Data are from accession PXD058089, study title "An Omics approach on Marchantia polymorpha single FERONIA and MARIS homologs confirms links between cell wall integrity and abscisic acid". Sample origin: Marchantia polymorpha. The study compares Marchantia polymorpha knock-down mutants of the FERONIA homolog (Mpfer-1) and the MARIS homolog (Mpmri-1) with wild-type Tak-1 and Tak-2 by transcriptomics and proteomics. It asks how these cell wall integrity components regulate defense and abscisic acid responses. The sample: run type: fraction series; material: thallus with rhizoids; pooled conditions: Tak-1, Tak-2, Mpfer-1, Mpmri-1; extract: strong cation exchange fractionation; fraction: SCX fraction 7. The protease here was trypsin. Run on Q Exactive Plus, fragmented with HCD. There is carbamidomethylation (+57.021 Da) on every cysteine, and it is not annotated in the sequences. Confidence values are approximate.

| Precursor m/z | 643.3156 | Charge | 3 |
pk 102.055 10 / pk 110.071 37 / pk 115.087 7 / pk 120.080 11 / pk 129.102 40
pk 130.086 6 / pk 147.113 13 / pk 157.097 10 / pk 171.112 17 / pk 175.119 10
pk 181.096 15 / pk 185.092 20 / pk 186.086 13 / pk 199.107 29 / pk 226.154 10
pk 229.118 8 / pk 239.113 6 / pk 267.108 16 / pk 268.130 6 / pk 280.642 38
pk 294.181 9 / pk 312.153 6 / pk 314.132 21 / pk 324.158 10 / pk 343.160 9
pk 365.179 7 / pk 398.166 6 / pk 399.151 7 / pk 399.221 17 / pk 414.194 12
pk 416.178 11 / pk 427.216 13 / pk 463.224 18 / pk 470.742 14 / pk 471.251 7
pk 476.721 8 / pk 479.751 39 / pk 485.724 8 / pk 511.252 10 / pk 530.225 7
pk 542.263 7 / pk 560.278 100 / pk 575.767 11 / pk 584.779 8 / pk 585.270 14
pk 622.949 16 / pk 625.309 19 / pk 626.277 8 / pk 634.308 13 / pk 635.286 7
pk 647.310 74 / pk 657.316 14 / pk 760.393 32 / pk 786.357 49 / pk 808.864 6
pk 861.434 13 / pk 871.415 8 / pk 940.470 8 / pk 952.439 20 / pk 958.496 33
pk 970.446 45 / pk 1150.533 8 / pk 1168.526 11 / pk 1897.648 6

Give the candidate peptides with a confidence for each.
KPTSGGEEPSPTLSPSGSGR
P(correct): 0.99
Other contenders: none close

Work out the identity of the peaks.
175.12: y1 +R, 463.22: y5, 560.28: y6 +P, 280.64: y6++, 647.31: y7 +S, 324.16: y7++, 760.39: y8 +L, 861.43: y9 +T, 958.50: y10 +P, 479.75: y10++, 226.15: b2 +KP, 471.25: b5 +TSG, 657.32: b7 +GE, 786.36: b8 +E, 970.45: b10 +PS, 485.72: b10++, 1168.53: b12 +PT, 584.78: b12++, 542.26: y6-H2O, 940.47: y10-H2O, 470.74: y10-H2O++, 199.11: b4-NH3++, 511.25: b6-NH3, 952.44: b10-H2O, 476.72: b10-H2O++, 1150.53: b12-H2O, 575.77: b12-H2O++, 157.10: int PS-CO, 185.09: int PS, 314.13: int EPS, 343.16: int PTSG, 399.22: int SPTL, 102.06: imm. E